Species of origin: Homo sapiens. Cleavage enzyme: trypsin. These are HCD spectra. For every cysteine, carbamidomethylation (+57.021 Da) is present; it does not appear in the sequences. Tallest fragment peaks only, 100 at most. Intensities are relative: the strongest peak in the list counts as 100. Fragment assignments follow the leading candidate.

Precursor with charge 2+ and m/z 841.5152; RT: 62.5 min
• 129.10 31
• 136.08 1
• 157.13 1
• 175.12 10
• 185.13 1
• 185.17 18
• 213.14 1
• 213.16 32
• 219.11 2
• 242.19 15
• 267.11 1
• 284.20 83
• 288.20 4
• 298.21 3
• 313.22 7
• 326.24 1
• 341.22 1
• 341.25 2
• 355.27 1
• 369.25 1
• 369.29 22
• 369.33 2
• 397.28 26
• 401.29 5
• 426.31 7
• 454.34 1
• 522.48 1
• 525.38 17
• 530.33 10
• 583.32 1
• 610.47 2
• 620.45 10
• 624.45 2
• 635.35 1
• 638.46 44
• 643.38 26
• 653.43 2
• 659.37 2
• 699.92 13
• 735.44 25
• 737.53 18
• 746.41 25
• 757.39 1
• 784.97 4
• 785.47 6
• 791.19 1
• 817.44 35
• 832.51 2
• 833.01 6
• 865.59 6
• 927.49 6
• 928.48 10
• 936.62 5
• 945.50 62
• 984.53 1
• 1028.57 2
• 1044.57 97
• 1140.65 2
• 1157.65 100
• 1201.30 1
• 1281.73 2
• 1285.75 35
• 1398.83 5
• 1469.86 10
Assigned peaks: 175.12 y(1) | 288.20 y(2) | 401.29 y(3) | 530.33 y(4) | 659.37 y(5) | 746.41 y(6) | 817.44 y(7) | 945.50 y(8) | 1044.57 y(9) | 1157.65 y(10) | 1285.75 y(11) | 643.38 y(11)^2 | 1398.83 y(12) | 699.92 y(12)^2 | 1469.86 y(13) | 735.44 y(13)^2 | 784.97 y(14)^2 | 213.16 b(2) | 284.20 b(3) | 397.28 b(4) | 525.38 b(5) | 638.46 b(6) | 737.53 b(7) | 865.59 b(8) | 936.62 b(9) | 1281.73 b(12) | 927.49 y(8)-18 | 928.48 y(8)-17 | 620.45 b(6)-18 | 185.17 a(2) | 369.29 a(4) | 610.47 a(6) | 832.51 parent-18^2 | 833.01 parent-17^2 | 157.13 int(AL-28) | 185.13 int(AL) | 242.19 int(LK) | 313.22 int(ALK) | 341.22 int(LVQ) | 341.25 int(KLV) | 355.27 int(LKL) | 426.31 int(ALKL) | 454.34 int(LKLV) | 785.47 y(14)^2 13C
Likeliest peptide: LVALKLVQASEELLR
Estimated probability: 0.99
PTMs: none | Elemental formula: C76H136N20O22 | Monoisotopic mass: 1681.0138 Da | Precursor error: +1.2 ppm | Organism: Homo sapiens | Precursor neutral mass: 1681.016 Da